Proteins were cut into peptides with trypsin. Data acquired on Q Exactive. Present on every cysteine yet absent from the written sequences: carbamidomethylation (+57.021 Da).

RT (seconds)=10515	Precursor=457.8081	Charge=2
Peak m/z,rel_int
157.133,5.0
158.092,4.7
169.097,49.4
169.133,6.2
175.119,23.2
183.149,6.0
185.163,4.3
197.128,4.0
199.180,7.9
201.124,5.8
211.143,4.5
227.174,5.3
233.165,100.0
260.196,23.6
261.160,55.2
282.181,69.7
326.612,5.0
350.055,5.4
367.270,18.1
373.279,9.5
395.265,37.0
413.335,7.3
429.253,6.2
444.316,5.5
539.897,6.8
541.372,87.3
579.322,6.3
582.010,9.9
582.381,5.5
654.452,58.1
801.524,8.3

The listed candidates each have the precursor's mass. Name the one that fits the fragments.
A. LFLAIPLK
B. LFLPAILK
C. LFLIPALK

LFLPAILK, choice B. Totals of matched b and y ions: 5 for A, 7 for B and 5 for C.

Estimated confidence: 0.99
Assigned peaks: y2 = 260.20 | y3 = 373.28 | y4 = 444.32 | y5 = 541.37 | y6 = 654.45 | y7 = 801.52 | b2 = 261.16 | a2 = 233.17 | int PA = 169.10 | int LP-CO = 183.15 | int IL-CO = 199.18 | int LP = 211.14 | int IL = 227.17 | int LPA = 282.18 | int LPAI = 395.27